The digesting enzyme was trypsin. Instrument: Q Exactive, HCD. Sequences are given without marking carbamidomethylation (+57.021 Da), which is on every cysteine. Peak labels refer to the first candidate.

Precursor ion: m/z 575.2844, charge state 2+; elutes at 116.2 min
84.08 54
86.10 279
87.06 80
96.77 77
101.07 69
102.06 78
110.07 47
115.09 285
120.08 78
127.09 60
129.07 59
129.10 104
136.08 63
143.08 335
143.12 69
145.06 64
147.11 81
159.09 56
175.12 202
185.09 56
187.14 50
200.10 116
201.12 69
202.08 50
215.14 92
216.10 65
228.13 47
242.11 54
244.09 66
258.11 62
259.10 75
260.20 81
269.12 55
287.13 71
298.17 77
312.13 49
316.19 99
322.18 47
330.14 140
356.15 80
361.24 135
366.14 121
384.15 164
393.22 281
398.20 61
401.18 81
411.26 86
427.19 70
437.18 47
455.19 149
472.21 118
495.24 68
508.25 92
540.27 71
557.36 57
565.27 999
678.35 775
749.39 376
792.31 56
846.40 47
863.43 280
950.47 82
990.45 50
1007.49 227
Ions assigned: 175.12 y1 +R; 322.18 y2 +F; 393.22 y3 +A; 508.25 y4 +D; 565.27 y5 +G; 678.35 y6 +I; 749.39 y7 +A; 863.43 y8 +N; 950.47 y9 +S; 1007.49 y10 +G; 143.08 b2 +AA; 200.10 b3 +G; 287.13 b4 +S; 401.18 b5 +N; 472.21 b6 +A; 846.40 y8-NH3; 990.45 y10-NH3; 495.24 y10-H2O++; 269.12 b4-H2O; 384.15 b5-NH3; 455.19 b6-NH3; 115.09 a2; 101.07 AG-CO internal; 129.07 AG internal; 145.06 GS internal; 202.08 SN internal; 216.10 AGS internal; 244.09 GDA internal; 259.10 GSN internal; 330.14 AGSN internal; 86.10 immonium L/I; 87.06 immonium N; 120.08 immonium F
First choice: AAGSNAIGDAFR
Confidence: 0.99
Chemical formula: C48H76N16O17
Matched intensity: 73%
Bonds covered: 10 of 11
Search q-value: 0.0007
Cleavage: one end was not made by the enzyme
Order not shown by the fragments: none